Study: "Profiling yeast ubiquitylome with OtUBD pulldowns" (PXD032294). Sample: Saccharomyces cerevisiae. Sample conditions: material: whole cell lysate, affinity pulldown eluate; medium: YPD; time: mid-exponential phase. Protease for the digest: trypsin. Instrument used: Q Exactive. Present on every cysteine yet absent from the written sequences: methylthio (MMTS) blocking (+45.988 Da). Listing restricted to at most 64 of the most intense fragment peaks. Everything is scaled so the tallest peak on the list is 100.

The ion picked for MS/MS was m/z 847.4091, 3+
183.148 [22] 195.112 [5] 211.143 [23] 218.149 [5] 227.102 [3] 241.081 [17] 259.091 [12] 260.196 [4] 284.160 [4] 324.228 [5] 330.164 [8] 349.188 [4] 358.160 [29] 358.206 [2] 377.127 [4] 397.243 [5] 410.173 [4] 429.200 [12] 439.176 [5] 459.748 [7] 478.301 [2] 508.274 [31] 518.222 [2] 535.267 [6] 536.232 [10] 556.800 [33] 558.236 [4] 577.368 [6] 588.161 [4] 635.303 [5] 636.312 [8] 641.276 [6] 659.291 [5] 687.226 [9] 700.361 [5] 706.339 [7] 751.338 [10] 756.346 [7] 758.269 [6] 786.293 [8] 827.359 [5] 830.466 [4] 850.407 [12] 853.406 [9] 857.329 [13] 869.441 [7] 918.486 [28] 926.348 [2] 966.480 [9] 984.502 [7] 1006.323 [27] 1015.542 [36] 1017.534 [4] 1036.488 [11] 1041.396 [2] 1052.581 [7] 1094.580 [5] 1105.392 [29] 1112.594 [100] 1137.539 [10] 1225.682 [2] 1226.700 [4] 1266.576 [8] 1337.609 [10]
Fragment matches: 183.148 -> internal-PL-CO, 195.112 -> internal-PP, 211.143 -> internal-PL, 227.102 -> internal-PE, 260.196 -> y2, 324.228 -> internal-PLL, 377.127 -> b3, 410.173 -> internal-YM(ox)V, 459.748 -> y8²⁺, 478.301 -> y4, 508.274 -> y9²⁺, 536.232 -> internal-PPPED, 556.800 -> y10²⁺, 577.368 -> y5, 588.161 -> internal-CQYM(ox), 635.303 -> internal-PPPEDV, 687.226 -> b5, 786.293 -> b6, 857.329 -> b7, 869.441 -> y16-NH3²⁺, 918.486 -> y8, 1006.323 -> b8, 1015.542 -> y9, 1041.396 -> b9-CH4SO, 1094.580 -> y10-H2O, 1105.392 -> b9, 1112.594 -> y10, 1225.682 -> y11
ID: VCQYM(ox)VACVPLLPPPEDVAFLK
Confidence in the match: confident, 99%
Could also be: n/a
Formula: C115H182N24O30S5
Theoretical neutral mass: 2539.2057 Da
Error: -0.1 ppm
Share of listed intensity explained: 62%
Cleavages seen: 13 of 21
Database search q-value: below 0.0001
Source protein: 26S proteasome regulatory subunit RPN1 (RPN1, P38764)
Taxon: Saccharomyces cerevisiae
Order not fixed by the main ion series: V1-Q3, Y4-M5, P10-L11, P15-D17, A19-F20, L21-K22